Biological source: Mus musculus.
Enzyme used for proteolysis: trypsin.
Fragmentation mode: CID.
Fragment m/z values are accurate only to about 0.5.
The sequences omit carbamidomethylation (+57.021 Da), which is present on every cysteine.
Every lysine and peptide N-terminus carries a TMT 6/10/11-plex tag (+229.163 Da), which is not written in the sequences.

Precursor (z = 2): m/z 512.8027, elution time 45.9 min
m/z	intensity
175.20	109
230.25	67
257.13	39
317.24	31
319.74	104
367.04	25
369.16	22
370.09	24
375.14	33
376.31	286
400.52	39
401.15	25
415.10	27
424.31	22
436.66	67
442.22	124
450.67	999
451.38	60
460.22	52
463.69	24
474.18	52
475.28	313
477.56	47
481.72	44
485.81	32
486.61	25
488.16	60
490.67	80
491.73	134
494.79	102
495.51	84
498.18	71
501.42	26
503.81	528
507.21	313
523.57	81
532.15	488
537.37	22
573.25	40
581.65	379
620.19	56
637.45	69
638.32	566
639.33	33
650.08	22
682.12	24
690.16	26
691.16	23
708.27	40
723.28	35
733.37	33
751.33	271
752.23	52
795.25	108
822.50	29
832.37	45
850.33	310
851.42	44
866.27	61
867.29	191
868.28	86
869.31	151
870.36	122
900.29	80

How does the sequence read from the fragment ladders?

The neutral mass is 1023.591 Da for the 2+ precursor at m/z 512.8027.

y-ion series, C-terminus onward, starting at 19.018 (water plus a proton):
y1 175.20: +156.18 = R
y ion 488.16: +312.96 = a gap of unknown composition
y ion 708.27: +220.11 = a gap consistent with G + Y
Last y ion to whole peptide (MH+): 316.33 = S with the terminal +229.16

The b-ion series, read from the N-terminus, with a start of 1.007 (one proton):
b1 317.24: +316.23 = S with the terminal +229.16
b3 537.37: +220.13 = a gap consistent with G + Y
b4 638.32: +100.95 = T
b5 751.33: +113.01 = L/I
b6 850.33: +99.00 = V
From the final b ion to the whole peptide (MH+ minus water): 156.26 = R

These steps get as far as S[220.13 Da]TLVR, leaving the gaps open. I and L are not distinguished.

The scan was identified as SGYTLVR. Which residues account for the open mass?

Gap 220.13 -> GY (220.085)
The peptide's calculated mass is 1023.592 Da.

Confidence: probable
Fragment matches:
y1	175.20
y4	488.16
y6	708.27
b1	317.24
b3	537.37
b4	638.32
b5	751.33
b6	850.33
y2-NH3	257.13
y3-H2O	369.16
b4-H2O	620.19
b5-H2O	733.37
b6-H2O	832.37
precursor-H2O^2+	503.81
b4 13C	639.33
b5 13C	752.23
b6 13C	851.42